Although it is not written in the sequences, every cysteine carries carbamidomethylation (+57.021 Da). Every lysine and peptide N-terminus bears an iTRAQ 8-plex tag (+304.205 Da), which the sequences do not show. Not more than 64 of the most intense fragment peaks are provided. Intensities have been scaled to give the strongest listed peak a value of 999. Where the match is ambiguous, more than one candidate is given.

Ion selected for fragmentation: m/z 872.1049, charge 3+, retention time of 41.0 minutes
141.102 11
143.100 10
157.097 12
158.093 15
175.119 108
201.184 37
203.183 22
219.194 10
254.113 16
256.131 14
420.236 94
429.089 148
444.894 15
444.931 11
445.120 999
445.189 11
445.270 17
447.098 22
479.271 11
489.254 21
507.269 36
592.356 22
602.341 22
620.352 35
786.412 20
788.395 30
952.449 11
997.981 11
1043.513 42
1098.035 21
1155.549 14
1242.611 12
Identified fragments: 175.119 = y1 +R, 788.395 = y7, 1043.513 = y10 +PAS, 1242.611 = y12 +AQ, 997.981 = y19^2+, 1098.035 = y21^2+ +SL, 420.236 = b1 +D, 507.269 = b2 +S, 620.352 = b3 +L, 786.412 = b12^2+, 158.093 = y1-17, 489.254 = b2-18, 602.341 = b3-18, 479.271 = a2, 592.356 = a3, 256.131 = int. PAS
Leading candidate: DSLPSGPREEAQPASPSSVQDR
Match confidence: probable, 90%
Modified residues: only the fixed ones; Precursor mass error: -0.3 ppm; Matched intensity: 27%; Cleavages seen: 7 of 21; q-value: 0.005; Residues the ladder does not order: P4-E10, A11-Q12, P13-S15, P16-D21

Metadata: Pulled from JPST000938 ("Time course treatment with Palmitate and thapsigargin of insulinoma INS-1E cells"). Sample from Rattus rattus. Recorded for this sample: material: INS-1E insulinoma cells; strain: INS-1E. The digesting enzyme was trypsin. Spectra were recorded on LTQ Orbitrap Velos using HCD fragmentation.